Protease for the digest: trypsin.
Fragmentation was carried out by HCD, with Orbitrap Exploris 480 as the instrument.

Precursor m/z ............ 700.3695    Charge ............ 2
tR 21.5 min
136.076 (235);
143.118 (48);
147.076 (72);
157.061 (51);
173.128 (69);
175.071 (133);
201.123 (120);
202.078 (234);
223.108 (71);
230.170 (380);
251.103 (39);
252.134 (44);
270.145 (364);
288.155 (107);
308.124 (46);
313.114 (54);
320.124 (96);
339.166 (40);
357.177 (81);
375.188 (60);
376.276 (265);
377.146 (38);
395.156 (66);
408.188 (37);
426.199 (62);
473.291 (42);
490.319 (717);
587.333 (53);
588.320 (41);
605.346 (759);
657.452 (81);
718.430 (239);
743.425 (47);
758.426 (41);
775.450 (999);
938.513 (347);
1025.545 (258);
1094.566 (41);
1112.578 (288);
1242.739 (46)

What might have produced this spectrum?
SSISSYGIDNK[TMT6plex]
Chance of being right: 99%
Runners-up: nothing close

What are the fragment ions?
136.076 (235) [Y immonium];
143.118 (48) [none];
147.076 (72) [a2];
157.061 (51) [b2-18];
173.128 (69) [internal SI-28];
175.071 (133) [b2];
201.123 (120) [internal SI];
202.078 (234) [none];
223.108 (71) [internal SY-28];
230.170 (380) [intact tag];
251.103 (39) [internal SY];
252.134 (44) [none];
270.145 (364) [b3-18];
288.155 (107) [b3];
308.124 (46) [internal SYG];
313.114 (54) [none];
320.124 (96) [none];
339.166 (40) [none];
357.177 (81) [b4-18];
375.188 (60) [b4];
376.276 (265) [y1];
377.146 (38) [none];
395.156 (66) [internal SSYG];
408.188 (37) [none];
426.199 (62) [none];
473.291 (42) [y2-17];
490.319 (717) [y2];
587.333 (53) [y3-18];
588.320 (41) [y3-17];
605.346 (759) [y3];
657.452 (81) [none];
718.430 (239) [y4];
743.425 (47) [none];
758.426 (41) [y5-17];
775.450 (999) [y5];
938.513 (347) [y6];
1025.545 (258) [y7];
1094.566 (41) [y8-18];
1112.578 (288) [y8];
1242.739 (46) [none]

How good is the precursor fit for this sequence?
Calculation gives m/z 700.3670, hence an error of +3.6 ppm.